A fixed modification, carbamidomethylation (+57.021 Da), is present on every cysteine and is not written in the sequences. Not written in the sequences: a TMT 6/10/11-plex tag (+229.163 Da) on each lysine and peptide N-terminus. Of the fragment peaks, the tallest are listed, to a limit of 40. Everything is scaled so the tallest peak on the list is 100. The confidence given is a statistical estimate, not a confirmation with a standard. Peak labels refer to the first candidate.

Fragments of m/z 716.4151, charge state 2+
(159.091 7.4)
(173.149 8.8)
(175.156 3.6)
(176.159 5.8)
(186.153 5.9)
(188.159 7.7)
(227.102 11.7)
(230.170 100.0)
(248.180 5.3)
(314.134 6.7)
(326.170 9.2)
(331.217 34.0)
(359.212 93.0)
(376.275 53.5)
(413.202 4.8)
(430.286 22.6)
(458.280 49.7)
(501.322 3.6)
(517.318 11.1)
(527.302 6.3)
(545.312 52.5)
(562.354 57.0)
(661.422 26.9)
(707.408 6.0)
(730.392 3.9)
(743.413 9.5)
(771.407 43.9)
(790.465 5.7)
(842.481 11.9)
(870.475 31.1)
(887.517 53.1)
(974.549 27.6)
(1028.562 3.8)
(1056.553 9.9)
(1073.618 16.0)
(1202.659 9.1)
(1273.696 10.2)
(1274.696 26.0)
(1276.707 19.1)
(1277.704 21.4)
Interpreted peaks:
376.275,y(1) +K
562.354,y(2) +W
661.422,y(3) +V
790.465,y(4) +E
887.517,y(5) +P
974.549,y(6) +S
1073.618,y(7) +V
359.212,b(1) +E
458.280,b(2) +V
545.312,b(3) +S
771.407,b(5) +PE
870.475,b(6) +V
1056.553,b(7) +W
527.302,b(3)-H2O
331.217,a(1)
430.286,a(2)
517.318,a(3)
743.413,a(5)
842.481,a(6)
1028.562,a(7)
707.408,prec-H2O 2+
227.102,internal PE
314.134,internal SPE
326.170,internal PEV
413.202,internal VSPE
159.091,immonium W
230.170,cleaved tag
First choice: EVSPEVWK (confident)
Calculated monoisotopic mass: 1430.8175 Da; Precursor mass error: -1.3 ppm; Cleavages seen: 7 of 7; Protein: Acylglycerol kinase, mitochondrial (Agk, Q9ESW4); Organism: Mus musculus

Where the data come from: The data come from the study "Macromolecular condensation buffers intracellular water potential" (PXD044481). Organism of origin: Mus musculus. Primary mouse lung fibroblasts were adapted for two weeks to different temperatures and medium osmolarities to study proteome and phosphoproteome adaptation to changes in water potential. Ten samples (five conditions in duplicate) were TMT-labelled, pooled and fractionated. Conditions of this sample: material: primary lung fibroblasts; tmt channels: control, hypoosmotic, hyperosmotic, low temperature, high temperature (duplicates) mixed in one run. Digest: trypsin. The spectra come from Q Exactive, and fragmentation was by HCD.